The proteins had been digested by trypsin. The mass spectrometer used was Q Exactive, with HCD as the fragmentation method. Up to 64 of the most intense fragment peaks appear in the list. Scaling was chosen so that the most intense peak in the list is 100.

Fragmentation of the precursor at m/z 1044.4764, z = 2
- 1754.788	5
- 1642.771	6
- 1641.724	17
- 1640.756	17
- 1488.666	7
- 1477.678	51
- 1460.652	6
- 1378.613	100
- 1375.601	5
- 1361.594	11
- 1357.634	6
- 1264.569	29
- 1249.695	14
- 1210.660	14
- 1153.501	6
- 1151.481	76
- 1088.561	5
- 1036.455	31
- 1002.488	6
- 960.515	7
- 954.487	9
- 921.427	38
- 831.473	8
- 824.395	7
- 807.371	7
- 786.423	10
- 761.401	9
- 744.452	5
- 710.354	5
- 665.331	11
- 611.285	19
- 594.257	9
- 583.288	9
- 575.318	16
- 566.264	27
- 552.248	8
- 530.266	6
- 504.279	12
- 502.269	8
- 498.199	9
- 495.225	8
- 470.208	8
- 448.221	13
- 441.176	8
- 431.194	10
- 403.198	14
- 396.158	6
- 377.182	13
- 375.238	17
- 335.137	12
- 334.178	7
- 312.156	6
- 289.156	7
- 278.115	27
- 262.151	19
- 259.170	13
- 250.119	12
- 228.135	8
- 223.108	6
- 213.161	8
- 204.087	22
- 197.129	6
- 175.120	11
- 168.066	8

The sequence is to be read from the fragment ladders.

With m/z 1044.4764 and charge 2+, the precursor has a neutral mass of 2086.938 Da.

Here is the y series, read from the C-terminus and starting from water plus a proton (19.018):
y1 175.120: +156.102 = R
y2 262.151: +87.031 = S
y3 375.238: +113.087 = L/I
y4 504.279: +129.041 = E
y5 575.318: +71.039 = A
y6 761.401: +186.083 = W
y7 921.427: +160.026 = C(+57.02)
y8 1036.455: +115.028 = D
y9 1151.481: +115.026 = D
y10 1264.569: +113.088 = L/I
y11 1378.613: +114.044 = N
y12 1477.678: +99.065 = V
y13 1640.756: +163.078 = Y
y14 1754.788: +114.032 = N
Subtract the last y ion from the whole peptide (MH+): 333.16 = a gap consistent with F + W

b series, reading in from the N-terminus, initial value a proton (1.007):
b? 334.178: +333.171 = an open gap
b? 448.221: +114.043 = N
b? 611.285: +163.064 = Y
b? 710.354: +99.069 = V
b? 824.395: +114.041 = N

The steps fix <333.171>NYVNLDDC[Carbamidomethyl]WAELSR, where a mass stands for residues that they leave open. Read L as L or I.

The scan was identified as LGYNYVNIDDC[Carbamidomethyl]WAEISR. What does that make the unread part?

Gap 333.171 -> LGY (333.169)
Peptide mass: 2086.942 Da (calculated).

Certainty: 99%
Labelled peaks:
y(1)	175.12
NI internal	228.14
YN-CO internal	250.12
y(2)	262.15
YN internal	278.12
b(3)	334.18
GYN internal	335.14
y(3)	375.24
NYV internal	377.18
b(4)-NH3	431.19
YNY internal	441.18
b(4)	448.22
GYNY internal	498.20
y(4)	504.28
y(5)	575.32
a(5)	583.29
b(5)-NH3	594.26
b(5)	611.29
b(6)	710.35
y(6)	761.40
b(7)-NH3	807.37
b(7)	824.40
y(7)	921.43
y(8)	1036.46
y(9)	1151.48
y(10)	1264.57
y(11)-NH3	1361.59
y(11)	1378.61
y(12)-NH3	1460.65
y(12)	1477.68
y(13)	1640.76
y(14)	1754.79